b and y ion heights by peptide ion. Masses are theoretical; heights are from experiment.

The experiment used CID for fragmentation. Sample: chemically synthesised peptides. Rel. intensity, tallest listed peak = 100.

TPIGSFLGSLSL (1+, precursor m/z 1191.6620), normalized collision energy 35
369.213 5 b4
419.250 2 y4
456.245 35 b5
476.271 6 y5
589.356 55 y6
603.314 57 b6
716.398 2 b7
736.424 31 y7
773.419 62 b8
860.451 13 b9
880.477 1 y9
973.535 58 b10
1060.567 100 b11
1090.614 2 y11

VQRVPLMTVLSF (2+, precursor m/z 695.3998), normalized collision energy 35
228.134 1 b2
253.118 12 y2
347.224 1 b6++
366.202 11 y3
384.235 7 b3
412.744 1 b7++
463.268 9 b8++
465.271 4 y4
483.304 22 b4
512.802 37 b9++
566.318 11 y5
569.344 73 b10++
580.357 2 b5
581.836 2 y10++
612.860 100 b11++
645.866 2 y11++
810.443 1 y7
824.481 19 b7
907.496 22 y8
925.529 13 b8
1006.564 5 y9
1024.597 39 b9
1137.681 25 b10
1162.665 3 y10
1224.713 1 b11

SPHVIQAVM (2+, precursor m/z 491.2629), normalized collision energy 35
150.058 10 y1
185.092 6 b2
211.113 1 b4++
249.127 6 y2
320.164 2 y3
322.151 1 b3
331.685 1 b6++
367.203 12 b7++
399.221 1 y7++
416.737 100 b8++
421.219 1 b4
448.222 4 y4
534.303 4 b5
561.307 1 y5
660.375 1 y6
662.362 5 b6
733.399 20 b7
797.434 9 y7
832.468 45 b8
894.487 1 y8

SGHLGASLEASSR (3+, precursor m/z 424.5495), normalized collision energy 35
141.563 1 b3++
145.061 1 b2
175.095 11 y3++
175.119 11 y1
198.106 1 b4++
210.614 5 y4++
226.616 1 b5++
262.135 21 b6++
262.151 21 y2
275.135 16 y5++
282.120 2 b3
305.651 4 b7++
331.677 27 y6++
349.183 82 y3
362.193 55 b8++
375.193 6 y7++
395.204 9 b4
420.220 42 y4
452.225 1 b5
462.233 100 b10++
495.764 1 y10++
505.749 13 b11++
523.262 15 b6
549.263 97 y5
549.265 97 b12++
564.294 1 y11++
610.294 30 b7
662.347 2 y6
723.378 30 b8
749.379 1 y7
852.421 6 b9
923.458 1 b10
1010.490 1 b11

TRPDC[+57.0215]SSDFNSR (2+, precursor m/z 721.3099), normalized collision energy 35
258.156 12 b2
262.151 3 y2
355.209 1 b3
359.153 1 b6++
376.194 2 y3
460.182 1 b8++
470.236 82 b4
523.262 100 y4
533.717 2 b9++
590.738 2 b10++
592.735 23 y10++
630.266 7 b5
634.254 3 b11++
638.289 6 y5
670.786 7 y11++
725.321 1 y6
804.331 3 b7
812.353 7 y7
919.357 98 b8
972.384 89 y8
1066.426 6 b9
1087.411 5 y9
1180.469 7 b10
1184.464 51 y10
1267.501 7 b11

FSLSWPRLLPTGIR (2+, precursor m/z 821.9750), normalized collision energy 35
235.108 4 b2
288.203 10 y2
345.224 10 y3
348.192 3 b3
385.250 4 y7++
435.224 24 b4
446.272 11 y4
463.301 8 y8++
494.274 6 b8++
511.827 33 y9++
543.325 81 y5
599.343 8 b10++
604.867 30 y10++
621.303 14 b5
648.383 30 y11++
656.409 42 y6
704.925 15 y12++
718.356 19 b6
734.919 18 b13++
748.441 32 y13++
769.493 80 y7
874.457 31 b7
925.594 9 y8
987.541 33 b8
1022.647 18 y9
1100.625 100 b9
1197.678 7 b10
1208.726 4 y10
1295.758 2 y11
1298.726 14 b11
1355.747 16 b12
1468.831 73 b13

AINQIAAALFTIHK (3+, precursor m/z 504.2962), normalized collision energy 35
147.113 1 y1
185.128 88 b2
199.132 1 y3++
284.172 5 y2
299.171 12 b3
323.190 4 y5++
379.732 4 y6++
397.256 5 y3
415.250 5 y7++
427.230 17 b4
450.769 10 y8++
486.287 100 y9++
498.303 8 y4
540.314 13 b5
542.829 89 y10++
606.859 62 y11++
611.351 3 b6
645.372 22 y5
663.880 12 y12++
682.388 20 b7
682.888 20 b13++
720.422 16 y13++
753.425 10 b8
758.456 9 y6
829.493 11 y7
866.509 3 b9
900.530 8 y8
971.567 12 y9
1013.578 1 b10
1084.651 8 y10
1114.625 1 b11

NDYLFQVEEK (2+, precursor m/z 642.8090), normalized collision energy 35
230.077 9 b2
276.155 5 y2
390.200 1 y6++
393.140 55 b3
405.198 15 y3
504.266 18 y4
506.225 40 b4
528.274 6 y8++
585.787 4 y9++
632.325 30 y5
653.293 10 b5
779.393 100 y6
781.352 10 b6
880.420 16 b7
892.477 59 y7
1009.463 8 b8
1055.541 45 y8
1138.505 8 b9
1170.568 1 y9

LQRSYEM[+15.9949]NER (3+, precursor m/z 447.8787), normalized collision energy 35
152.584 1 y2++
175.119 6 y1
199.629 1 b3++
209.606 1 y3++
242.150 16 b2
243.145 3 b4++
283.124 10 y4++
304.162 8 y2
324.677 6 b5++
347.645 5 y5++
389.198 22 b6++
398.251 6 b3
418.204 37 y3
429.177 4 y6++
462.716 12 b7++
472.693 2 y7++
485.283 4 b4
519.737 5 b8++
550.743 100 y8++
565.240 45 y4
584.259 7 b9++
614.772 93 y9++
648.346 17 b5
694.282 18 y5
777.389 9 b6
857.346 1 y6
924.424 1 b7
944.378 1 y7

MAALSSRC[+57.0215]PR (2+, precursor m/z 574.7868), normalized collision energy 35
175.119 32 y1
203.085 31 b2
272.172 36 y2
274.122 100 b3
338.171 9 y5++
359.189 18 b7++
381.687 9 y6++
387.206 9 b4
432.202 43 y3
438.229 21 y7++
439.205 4 b8++
473.748 41 y8++
474.238 41 b5
487.731 7 b9++
509.267 35 y9++
561.270 10 b6
588.303 5 y4
675.336 11 y5
717.371 40 b7
762.368 20 y6
875.452 19 y7
877.402 39 b8
946.489 5 y8
974.455 16 b9
1017.526 1 y9

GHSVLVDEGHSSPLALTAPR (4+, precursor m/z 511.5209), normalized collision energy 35
175.119 1 y1
191.098 1 b4++
195.088 4 b2
222.632 3 y4++
272.172 9 y2
279.174 12 y5++
282.120 1 b3
297.174 1 b6++
314.692 3 y6++
343.209 22 y3
344.502 4 b10+++
354.687 1 b7++
371.235 1 y7++
373.512 1 b11+++
381.188 1 b4
402.523 1 b12+++
402.891 1 y12+++
419.209 1 b8++
434.874 7 b13+++
444.257 51 y4
445.905 1 y13+++
463.277 1 y9++
484.248 1 y14+++
494.272 5 b5
496.248 33 b15+++
506.793 1 y10++
516.249 1 b10++
517.271 1 y15+++
533.942 28 b16+++
554.965 1 y16+++
557.341 13 y5
559.765 1 b11++
567.625 47 b17+++
575.322 1 y11++
591.304 2 b18+++
593.341 2 b6
603.281 6 b12++
603.833 8 y12++
628.378 5 y6
651.807 6 b13++
668.354 1 y13++
708.349 46 b14++
708.367 46 b7
741.462 1 y7
743.868 100 b15++
775.402 1 y15++
800.410 14 b16++
831.944 1 y16++
837.410 1 b8
838.515 1 y8
850.934 1 b17++
881.478 1 y17++
886.452 1 b18++
894.432 1 b9
925.547 1 y9
993.524 1 y19++
1012.579 1 y10
1205.555 1 b12
1206.659 1 y12